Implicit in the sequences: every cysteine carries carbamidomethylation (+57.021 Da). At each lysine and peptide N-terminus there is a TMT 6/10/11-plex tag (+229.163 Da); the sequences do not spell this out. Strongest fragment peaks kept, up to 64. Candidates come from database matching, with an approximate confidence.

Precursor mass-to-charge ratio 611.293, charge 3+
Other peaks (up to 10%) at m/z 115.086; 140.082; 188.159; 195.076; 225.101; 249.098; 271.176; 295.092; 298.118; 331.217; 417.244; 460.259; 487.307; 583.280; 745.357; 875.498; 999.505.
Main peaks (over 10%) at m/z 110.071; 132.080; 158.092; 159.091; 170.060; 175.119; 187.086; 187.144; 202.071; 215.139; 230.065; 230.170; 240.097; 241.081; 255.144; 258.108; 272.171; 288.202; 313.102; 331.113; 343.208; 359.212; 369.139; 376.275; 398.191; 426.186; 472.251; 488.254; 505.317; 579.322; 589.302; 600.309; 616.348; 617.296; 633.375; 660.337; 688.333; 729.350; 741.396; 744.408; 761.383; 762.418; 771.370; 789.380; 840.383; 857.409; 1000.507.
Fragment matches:
- 175.119: y1
- 272.171: y2
- 343.208: y3
- 472.251: y4
- 600.309: y5
- 729.350: y6
- 857.409: y7
- 359.212: b1
- 488.254: b2
- 617.296: b3
- 688.333: b4
- 789.380: b5
- 158.092: y1-NH3
- 255.144: y2-NH3
- 583.280: y5-NH3
- 840.383: y7-NH3
- 771.370: b5-H2O
- 331.217: a1
- 460.259: a2
- 589.302: a3
- 660.337: a4
- 761.383: a5
- 240.097: internal QE-H2O
- 258.108: internal QE
- 159.091: Imm-W
- 230.170: cleaved tag
Best hit: EEEATWQEQEAPR
Confidence: confident
Formula: C75[13C]4H119N20[15N]O29; Monoisotopic mass: 1830.8587 Da; Share of listed intensity explained: 52%; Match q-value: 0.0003; Protein: [F-actin]-monooxygenase MICAL2 (MICAL2, O94851); Protein positions: 1077-1089; Measured neutral mass: 1830.857 Da

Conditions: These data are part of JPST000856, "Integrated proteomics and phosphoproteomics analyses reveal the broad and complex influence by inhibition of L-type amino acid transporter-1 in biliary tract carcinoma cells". Organism(s): Homo sapiens. The sample: strain: KKU-213; material: biliary tract cancer cells; extract: whole proteome. Digestion protease: trypsin. Measurements were performed with Q Exactive as the instrument.